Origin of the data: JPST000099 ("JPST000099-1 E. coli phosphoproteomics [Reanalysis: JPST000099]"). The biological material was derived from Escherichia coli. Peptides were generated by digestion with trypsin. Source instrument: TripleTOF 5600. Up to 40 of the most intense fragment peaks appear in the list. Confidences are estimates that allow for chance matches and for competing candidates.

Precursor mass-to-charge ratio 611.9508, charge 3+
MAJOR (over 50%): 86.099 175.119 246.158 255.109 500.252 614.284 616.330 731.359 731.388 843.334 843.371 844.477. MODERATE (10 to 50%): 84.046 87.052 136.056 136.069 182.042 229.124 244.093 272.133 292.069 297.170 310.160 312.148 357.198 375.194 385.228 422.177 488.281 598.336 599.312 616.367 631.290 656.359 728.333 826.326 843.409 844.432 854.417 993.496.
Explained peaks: 175.119: y_1, 246.158: y_2, 375.194: y_3, 488.281: y_4, 616.330: y_5, 731.359: y_6, 844.432: y_7, 272.133: b_2, 500.252: b_4, 614.284: b_5, 728.333: b_6, 843.371: b_7, 422.177: b_7++, 229.124: y_2-NH3, 598.336: y_5-H2O, 599.312: y_5-NH3, 255.109: b_2-NH3, 826.326: b_7-NH3, 244.093: internal-DQ, 86.099: immonium L/I
Best match: DRLDNNDM(+15.99)IDQLEAR
Match probability: 99%
Close rivals: none
Mods: oxidation on M8; Chemical formula: C72H120N24O30S; Calculated mass: 1832.8323 Da; Precursor mass error: -0.9 ppm; Intensity explained: 60%; Species: Escherichia coli; Measured neutral mass: 1832.831 Da; Order taken from the database: D1-R2, L3-D4